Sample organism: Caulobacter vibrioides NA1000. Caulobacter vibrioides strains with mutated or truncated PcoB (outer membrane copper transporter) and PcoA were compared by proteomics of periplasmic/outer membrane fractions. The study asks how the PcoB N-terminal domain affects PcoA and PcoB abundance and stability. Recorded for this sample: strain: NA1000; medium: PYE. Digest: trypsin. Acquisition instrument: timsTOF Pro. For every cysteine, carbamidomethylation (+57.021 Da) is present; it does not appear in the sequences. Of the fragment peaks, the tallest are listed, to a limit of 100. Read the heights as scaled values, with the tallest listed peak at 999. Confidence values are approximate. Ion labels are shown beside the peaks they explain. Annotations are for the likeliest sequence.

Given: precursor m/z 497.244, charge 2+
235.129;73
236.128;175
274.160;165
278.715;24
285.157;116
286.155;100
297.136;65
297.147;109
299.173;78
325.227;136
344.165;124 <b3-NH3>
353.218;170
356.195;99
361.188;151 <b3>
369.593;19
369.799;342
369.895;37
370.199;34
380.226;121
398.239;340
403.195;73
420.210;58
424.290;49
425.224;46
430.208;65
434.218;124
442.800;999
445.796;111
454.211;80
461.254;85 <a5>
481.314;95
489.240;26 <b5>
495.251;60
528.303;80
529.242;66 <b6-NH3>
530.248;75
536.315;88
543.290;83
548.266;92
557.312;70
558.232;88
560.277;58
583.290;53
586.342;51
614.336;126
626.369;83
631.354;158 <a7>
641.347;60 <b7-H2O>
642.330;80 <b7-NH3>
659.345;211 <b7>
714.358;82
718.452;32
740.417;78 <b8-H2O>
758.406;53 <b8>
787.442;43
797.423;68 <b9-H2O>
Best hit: NFVGAGLVGC (0.90)
Intensity explained: 19% | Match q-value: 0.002 | Protein match: Stalk cross-band protein StpC (stpC, A0A0H3CAU4) | Order not shown by the fragments: N1-V3, G4-A5, G6-L7, G9-C10